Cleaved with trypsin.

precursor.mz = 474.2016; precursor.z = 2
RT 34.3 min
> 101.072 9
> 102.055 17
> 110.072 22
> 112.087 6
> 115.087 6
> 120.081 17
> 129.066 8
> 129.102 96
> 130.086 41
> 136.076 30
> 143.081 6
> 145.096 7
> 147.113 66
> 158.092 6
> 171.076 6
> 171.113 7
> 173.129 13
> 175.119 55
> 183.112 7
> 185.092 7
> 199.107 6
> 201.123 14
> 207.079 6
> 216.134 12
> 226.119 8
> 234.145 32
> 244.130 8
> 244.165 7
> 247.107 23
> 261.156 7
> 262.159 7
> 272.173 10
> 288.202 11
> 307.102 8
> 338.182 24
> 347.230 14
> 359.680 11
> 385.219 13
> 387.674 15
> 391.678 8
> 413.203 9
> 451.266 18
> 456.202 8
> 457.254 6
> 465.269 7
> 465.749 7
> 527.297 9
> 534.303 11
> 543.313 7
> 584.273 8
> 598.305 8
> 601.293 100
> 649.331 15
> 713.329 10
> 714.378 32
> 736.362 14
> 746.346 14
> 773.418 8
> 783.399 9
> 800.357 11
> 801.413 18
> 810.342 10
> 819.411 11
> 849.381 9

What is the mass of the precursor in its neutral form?
M = (m/z − 1.00728) × 2 = 946.389 Da.

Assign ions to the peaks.
175.119	y1 +R
338.182	y2 +Y
451.266	y3 +I
598.305	y4 +M(ox)
713.329	y5 +D
800.357	y6 +S
158.092	y1-NH3
534.303	y4-CH4SO
649.331	y5-CH4SO
736.362	y6-CH4SO
391.678	y6-H2O 2+
171.076	b2-CH4SO
207.079	a2
112.087	imm. R-NH3
136.076	imm. Y

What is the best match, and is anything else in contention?
M(ox)SDM(ox)IYR
Certainty: secure, 99%
Probably co-isolated: RIDTDLSK (2+), giving y1 147.113, y2 234.145, y3 347.230, b3 385.219, b5 601.293, b6 714.378, b7 801.413